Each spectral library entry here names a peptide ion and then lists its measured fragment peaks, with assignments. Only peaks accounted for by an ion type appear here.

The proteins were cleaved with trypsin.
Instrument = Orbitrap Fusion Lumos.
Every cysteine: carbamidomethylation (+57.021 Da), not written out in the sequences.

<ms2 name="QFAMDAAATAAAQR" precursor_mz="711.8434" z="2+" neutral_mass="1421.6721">
<peaks>
<Peak Mz="101.071" height="6" annotation="a1"/>
<Peak Mz="104.053" height="9" annotation="imm. M"/>
<Peak Mz="120.081" height="9" annotation="imm. F"/>
<Peak Mz="175.119" height="20" annotation="y1"/>
<Peak Mz="247.074" height="8" annotation="MD internal"/>
<Peak Mz="248.139" height="45" annotation="a2"/>
<Peak Mz="258.124" height="18" annotation="b2-H2O"/>
<Peak Mz="259.106" height="9" annotation="b2-NH3"/>
<Peak Mz="276.134" height="27" annotation="b2"/>
<Peak Mz="286.151" height="6" annotation="y2-NH3"/>
<Peak Mz="318.111" height="20" annotation="AMD internal"/>
<Peak Mz="329.161" height="19" annotation="b3-H2O"/>
<Peak Mz="330.143" height="36" annotation="b3-NH3"/>
<Peak Mz="347.171" height="39" annotation="b3"/>
<Peak Mz="374.215" height="9" annotation="y3"/>
<Peak Mz="445.252" height="15" annotation="y4"/>
<Peak Mz="461.186" height="9" annotation="b4-NH3"/>
<Peak Mz="516.288" height="18" annotation="y5"/>
<Peak Mz="575.225" height="17" annotation="b5-H2O"/>
<Peak Mz="576.215" height="23" annotation="b5-NH3"/>
<Peak Mz="617.335" height="42" annotation="y6"/>
<Peak Mz="646.265" height="5" annotation="b6-H2O"/>
<Peak Mz="647.247" height="9" annotation="b6-NH3"/>
<Peak Mz="688.372" height="67" annotation="y7"/>
<Peak Mz="759.410" height="71" annotation="y8"/>
<Peak Mz="830.446" height="90" annotation="y9"/>
<Peak Mz="945.472" height="100" annotation="y10"/>
<Peak Mz="1076.512" height="64" annotation="y11"/>
<Peak Mz="1147.549" height="91" annotation="y12"/>
</peaks>
</ms2>
Reliability: firm